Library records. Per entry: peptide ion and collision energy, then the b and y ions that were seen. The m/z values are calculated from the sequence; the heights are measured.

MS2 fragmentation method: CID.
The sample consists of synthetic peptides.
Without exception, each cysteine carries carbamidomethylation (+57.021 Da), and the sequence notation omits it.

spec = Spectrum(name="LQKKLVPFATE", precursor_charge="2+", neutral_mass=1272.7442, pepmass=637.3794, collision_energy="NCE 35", peakList=[(242.150, 60, "b2"), (249.108, 60, "y2"), (320.145, 20, "y3"), (370.245, 20, "b3"), (467.214, 10, "y4"), (477.810, 20, "b8++"), (498.340, 50, "b4"), (513.329, 120, "b9++"), (516.808, 20, "y9++"), (564.266, 999, "y5"), (580.837, 20, "y10++"), (611.424, 110, "b5"), (663.335, 90, "y6"), (710.492, 699, "b6"), (776.419, 20, "y7"), (807.545, 20, "b7"), (904.514, 70, "y8"), (954.614, 70, "b8"), (1025.651, 160, "b9"), (1032.609, 140, "y9"), (1126.698, 20, "b10")])

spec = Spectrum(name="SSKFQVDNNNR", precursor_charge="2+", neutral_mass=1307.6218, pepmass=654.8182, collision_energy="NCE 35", peakList=[(289.162, 10, "y2"), (303.166, 60, "b3"), (339.184, 10, "b6++"), (403.205, 40, "y3"), (430.204, 30, "y7++"), (450.235, 280, "b4"), (453.719, 20, "b8++"), (503.739, 40, "y8++"), (517.248, 649, "y4"), (567.762, 999, "b10++"), (578.293, 90, "b5"), (611.302, 230, "y10++"), (632.275, 799, "y5"), (677.362, 240, "b6"), (731.343, 659, "y6"), (792.389, 350, "b7"), (859.402, 839, "y7"), (906.432, 10, "b8"), (1006.470, 889, "y8"), (1020.474, 30, "b9"), (1134.565, 80, "y9")])

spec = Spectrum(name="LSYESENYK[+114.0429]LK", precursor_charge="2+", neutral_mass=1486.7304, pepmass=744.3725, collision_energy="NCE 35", peakList=[(260.197, 60, "y2"), (364.187, 20, "b3"), (390.224, 10, "y5++"), (493.229, 130, "b4"), (498.261, 30, "y7++"), (502.335, 230, "y3"), (562.783, 40, "y8++"), (580.261, 30, "b5"), (644.314, 999, "y9++"), (665.398, 220, "y4"), (671.320, 10, "b10++"), (687.830, 450, "y10++"), (709.304, 40, "b6"), (779.441, 330, "y5"), (823.347, 50, "b7"), (908.484, 230, "y6"), (986.410, 60, "b8"), (995.516, 879, "y7"), (1124.558, 290, "y8"), (1228.548, 140, "b9"), (1287.622, 90, "y9"), (1341.632, 200, "b10"), (1374.654, 20, "y10")])

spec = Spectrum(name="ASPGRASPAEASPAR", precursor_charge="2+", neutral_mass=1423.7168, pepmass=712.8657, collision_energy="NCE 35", peakList=[(256.129, 30, "b3"), (313.151, 20, "b4"), (314.164, 10, "b7++"), (343.209, 110, "y3"), (351.182, 20, "y7++"), (398.209, 10, "b9++"), (399.709, 20, "y8++"), (430.241, 100, "y4"), (443.225, 10, "y9++"), (462.730, 40, "b10++"), (469.252, 180, "b5"), (498.249, 50, "b11++"), (501.278, 999, "y5"), (540.289, 70, "b6"), (541.765, 80, "b12++"), (556.794, 120, "y11++"), (585.305, 100, "y12++"), (590.291, 70, "b13++"), (625.810, 859, "b14++"), (627.321, 200, "b7"), (630.321, 70, "y6"), (633.831, 819, "y13++"), (677.347, 649, "y14++"), (701.358, 310, "y7"), (724.374, 20, "b8"), (795.411, 100, "b9"), (798.410, 450, "y8"), (885.442, 380, "y9"), (924.453, 789, "b10"), (956.480, 629, "y10"), (995.490, 110, "b11"), (1082.522, 320, "b12"), (1112.581, 10, "y11"), (1179.575, 60, "b13"), (1250.612, 410, "b14"), (1266.655, 20, "y13")])

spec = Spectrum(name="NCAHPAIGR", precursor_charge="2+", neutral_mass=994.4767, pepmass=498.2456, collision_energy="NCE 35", peakList=[(175.119, 30, "y1"), (208.634, 20, "y4++"), (232.140, 70, "y2"), (275.081, 230, "b2"), (290.618, 30, "b5++"), (325.690, 80, "y6++"), (345.224, 50, "y3"), (346.118, 170, "b3"), (361.209, 80, "y7++"), (411.190, 20, "b8++"), (416.262, 50, "y4"), (441.224, 230, "y8++"), (483.177, 509, "b4"), (513.314, 999, "y5"), (580.230, 20, "b5"), (650.373, 440, "y6"), (651.267, 170, "b6"), (721.410, 380, "y7"), (764.351, 90, "b7"), (821.372, 20, "b8")])

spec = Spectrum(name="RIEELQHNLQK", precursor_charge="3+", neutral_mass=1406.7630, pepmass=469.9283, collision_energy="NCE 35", peakList=[(147.113, 70, "y1"), (270.192, 40, "b2"), (275.171, 20, "y2"), (320.182, 190, "y5++"), (321.184, 30, "b5++"), (384.212, 20, "y6++"), (385.214, 20, "b6++"), (388.255, 70, "y3"), (399.235, 80, "b3"), (440.754, 140, "y7++"), (453.743, 210, "b7++"), (502.298, 280, "y4"), (505.275, 50, "y8++"), (510.765, 709, "b8++"), (528.278, 470, "b4"), (567.307, 609, "b9++"), (626.338, 20, "y10++"), (631.336, 999, "b10++"), (639.357, 450, "y5"), (641.362, 310, "b5"), (767.416, 50, "y6"), (769.420, 280, "b6"), (906.479, 40, "b7")])